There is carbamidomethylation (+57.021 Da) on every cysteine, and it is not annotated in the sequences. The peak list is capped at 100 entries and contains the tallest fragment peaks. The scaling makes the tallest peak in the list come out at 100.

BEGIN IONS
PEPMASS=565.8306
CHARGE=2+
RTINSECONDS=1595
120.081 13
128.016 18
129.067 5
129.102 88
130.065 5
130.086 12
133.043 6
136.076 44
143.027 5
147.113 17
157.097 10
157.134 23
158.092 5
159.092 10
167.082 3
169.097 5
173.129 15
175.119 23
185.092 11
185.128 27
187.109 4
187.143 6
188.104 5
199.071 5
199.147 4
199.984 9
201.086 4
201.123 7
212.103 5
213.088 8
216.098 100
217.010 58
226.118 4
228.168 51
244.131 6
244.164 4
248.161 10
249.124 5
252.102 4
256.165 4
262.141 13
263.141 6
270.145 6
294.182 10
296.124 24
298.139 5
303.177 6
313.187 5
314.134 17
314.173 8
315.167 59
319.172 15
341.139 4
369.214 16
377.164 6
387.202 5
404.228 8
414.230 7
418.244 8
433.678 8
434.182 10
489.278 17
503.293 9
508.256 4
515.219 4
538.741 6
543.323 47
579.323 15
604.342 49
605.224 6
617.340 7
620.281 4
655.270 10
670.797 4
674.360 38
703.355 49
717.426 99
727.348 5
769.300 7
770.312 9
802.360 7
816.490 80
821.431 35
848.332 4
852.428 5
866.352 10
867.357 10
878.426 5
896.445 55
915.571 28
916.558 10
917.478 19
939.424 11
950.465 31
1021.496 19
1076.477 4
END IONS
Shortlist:
1) TNVVITVTQR 99%
Chemical formula: C48H87N15O16
Calculated mass: 1129.6455 Da
Matched intensity: 31%
Bonds covered: 8 of 9
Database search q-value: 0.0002
Organism: Equus caballus
Interpreted peaks:
158.092 → y1-NH3
175.119 → y1
188.104 → a2
199.071 → b2-NH3
216.098 → b2
298.139 → b3-NH3
303.177 → y2
313.187 → internal NVV
315.167 → b3
387.202 → y3-NH3
404.228 → y3
414.230 → b4
503.293 → y4
604.342 → y5
717.426 → y6
816.490 → y7
915.571 → y8

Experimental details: Source organism: Equus caballus. Experimental condition: material: spermatozoa (semen pellet). The proteins underwent trypsin digestion. How were the spectra acquired? On Q Exactive HF, using HCD.